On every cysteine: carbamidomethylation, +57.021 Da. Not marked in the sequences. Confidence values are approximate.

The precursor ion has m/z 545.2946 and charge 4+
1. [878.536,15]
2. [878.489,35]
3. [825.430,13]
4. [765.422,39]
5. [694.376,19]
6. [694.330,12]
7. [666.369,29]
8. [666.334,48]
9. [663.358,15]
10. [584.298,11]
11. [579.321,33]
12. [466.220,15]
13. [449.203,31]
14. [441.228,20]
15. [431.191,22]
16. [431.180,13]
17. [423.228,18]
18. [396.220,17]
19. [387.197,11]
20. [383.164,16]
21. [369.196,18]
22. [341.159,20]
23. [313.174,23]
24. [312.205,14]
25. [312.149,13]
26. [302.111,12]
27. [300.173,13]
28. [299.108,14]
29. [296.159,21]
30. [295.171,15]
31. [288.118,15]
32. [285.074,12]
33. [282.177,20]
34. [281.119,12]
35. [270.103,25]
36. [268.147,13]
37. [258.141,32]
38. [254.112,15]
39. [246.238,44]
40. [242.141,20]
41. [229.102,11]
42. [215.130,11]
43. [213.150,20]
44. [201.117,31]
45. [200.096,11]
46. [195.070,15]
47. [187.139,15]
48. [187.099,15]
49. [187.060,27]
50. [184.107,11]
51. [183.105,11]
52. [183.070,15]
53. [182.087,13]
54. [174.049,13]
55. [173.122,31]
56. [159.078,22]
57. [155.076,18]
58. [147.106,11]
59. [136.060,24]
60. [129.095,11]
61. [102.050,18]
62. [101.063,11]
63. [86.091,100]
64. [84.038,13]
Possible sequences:
#1 QAIQSTTIAGETVIVSIW(kyn)EK, probability 40%
Neutral mass: 2177.149 Da
Explained peaks:
666.334  y5
765.422  y6
878.489  y7
579.321  y4
258.141  y2-H2O
449.203  y3-NH3
270.103  internal GET-H2O
296.159  b3-NH3
423.228  b4-H2O
295.171  b3-H2O
288.118  internal GET
466.220  y3
825.430  b8-H2O

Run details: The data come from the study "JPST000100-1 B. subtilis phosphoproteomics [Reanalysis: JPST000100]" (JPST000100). The sample was obtained from Bacillus subtilis. Sample conditions: extract: phosphopeptide enrichment. Digested with trypsin. Measurements were performed with TripleTOF 5600 as the instrument.